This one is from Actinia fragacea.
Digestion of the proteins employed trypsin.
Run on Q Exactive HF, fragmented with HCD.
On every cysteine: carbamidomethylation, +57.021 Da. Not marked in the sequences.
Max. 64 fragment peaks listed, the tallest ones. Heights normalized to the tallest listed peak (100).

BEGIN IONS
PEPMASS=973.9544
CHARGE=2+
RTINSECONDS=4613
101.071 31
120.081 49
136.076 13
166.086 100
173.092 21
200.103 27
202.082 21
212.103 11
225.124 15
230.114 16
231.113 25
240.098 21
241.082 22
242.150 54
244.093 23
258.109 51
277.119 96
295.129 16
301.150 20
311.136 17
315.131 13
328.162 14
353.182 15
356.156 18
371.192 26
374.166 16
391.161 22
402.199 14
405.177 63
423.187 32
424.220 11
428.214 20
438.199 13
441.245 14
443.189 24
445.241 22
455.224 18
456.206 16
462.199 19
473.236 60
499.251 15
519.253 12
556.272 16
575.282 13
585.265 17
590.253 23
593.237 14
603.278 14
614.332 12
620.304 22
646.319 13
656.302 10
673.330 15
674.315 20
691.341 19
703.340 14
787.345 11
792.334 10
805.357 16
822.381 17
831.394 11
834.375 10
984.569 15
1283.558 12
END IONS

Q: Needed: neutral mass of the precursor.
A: With 1.00728 as the proton mass, (m/z − 1.00728) × 2 = 1945.894 Da.

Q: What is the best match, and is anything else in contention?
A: ATSNVFAMFDQAQIQEF
Chance of being right: 99%

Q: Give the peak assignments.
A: 101.07 [Q immonium]; 120.08 [F immonium]; 166.09 [y1]; 173.09 [b2]; 200.10 [internal-QA]; 202.08 [internal-SN]; 230.11 [internal-QE-CO]; 240.10 [internal-QE-H2O]; 242.15 [internal-QI]; 244.09 [internal-DQ]; 258.11 [internal-QE]; 277.12 [y2-H2O]; 295.13 [y2]; 301.15 [internal-SNV]; 315.13 [internal-DQA]; 328.16 [internal-QAQ]; 353.18 [internal-IQE-H2O]; 356.16 [b4-H2O]; 371.19 [internal-IQE]; 374.17 [b4]; 391.16 [internal-FDQ]; 402.20 [internal-TSNV]; 405.18 [y3-H2O]; 423.19 [y3]; 441.25 [internal-QAQI]; 443.19 [internal-DQAQ]; 445.24 [a5]; 455.22 [b5-H2O]; 456.21 [b5-NH3]; 462.20 [internal-FDQA]; 473.24 [b5]; 499.25 [internal-QIQE]; 603.28 [b6-NH3]; 620.30 [b6]; 646.32 [y5-H2O]; 673.33 [b7-H2O]; 674.32 [b7-NH3]; 691.34 [b7]; 805.36 [b8-NH3]; 822.38 [b8]

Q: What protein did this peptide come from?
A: Myosin regulatory light polypeptide 9-like (LOC116302469, A0A6P8ILE7, Actinia tenebrosa), residues 17 to 33; number of other genes with the same peptide: 1.